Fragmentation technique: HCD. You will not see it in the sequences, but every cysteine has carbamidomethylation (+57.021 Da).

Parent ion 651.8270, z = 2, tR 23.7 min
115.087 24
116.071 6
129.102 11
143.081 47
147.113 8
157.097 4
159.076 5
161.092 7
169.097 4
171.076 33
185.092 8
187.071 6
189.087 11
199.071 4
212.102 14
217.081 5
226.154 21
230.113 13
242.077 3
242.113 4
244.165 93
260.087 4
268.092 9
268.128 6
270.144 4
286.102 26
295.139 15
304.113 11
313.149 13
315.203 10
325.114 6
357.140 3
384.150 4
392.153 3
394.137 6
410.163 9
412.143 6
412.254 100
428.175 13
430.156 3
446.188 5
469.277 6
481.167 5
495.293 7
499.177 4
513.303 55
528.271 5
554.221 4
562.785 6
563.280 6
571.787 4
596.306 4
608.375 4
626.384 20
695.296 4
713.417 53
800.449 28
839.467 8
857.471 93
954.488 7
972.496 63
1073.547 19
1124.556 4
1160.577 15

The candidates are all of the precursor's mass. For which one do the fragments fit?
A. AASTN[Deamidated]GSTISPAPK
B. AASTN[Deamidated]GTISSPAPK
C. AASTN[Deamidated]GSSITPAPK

It's C: AASTN[Deamidated]GSSITPAPK.

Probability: 99%
Interpreted peaks: a2 at 115.087 | y1-H2O at 129.102 | b2 at 143.081 | y1 at 147.113 | internal AS at 159.076 | internal ST-CO at 161.092 | internal PA at 169.097 | internal ST-H2O at 171.076 | internal ST at 189.087 | internal TN[Deamidated]-H2O at 199.071 | b3-H2O at 212.102 | internal TN[Deamidated] at 217.081 | y2-H2O at 226.154 | b3 at 230.113 | internal N[Deamidated]GS-H2O at 242.077 | y2 at 244.165 | internal N[Deamidated]GS at 260.087 | internal TPA at 270.144 | internal STN[Deamidated]-H2O at 286.102 | internal STN[Deamidated] at 304.113 | b4-H2O at 313.149 | y3 at 315.203 | y4 at 412.254 | b5-H2O at 428.175 | b5 at 446.188 | y5-H2O at 495.293 | y5 at 513.303 | y11-H2O^2+ at 528.271 | y12-H2O^2+ at 571.787 | y6-H2O at 608.375 | y6 at 626.384 | y7 at 713.417 | y8 at 800.449 | y9-H2O at 839.467 | y9 at 857.471 | y10-H2O at 954.488 | y10 at 972.496 | y11 at 1073.547 | y12 at 1160.577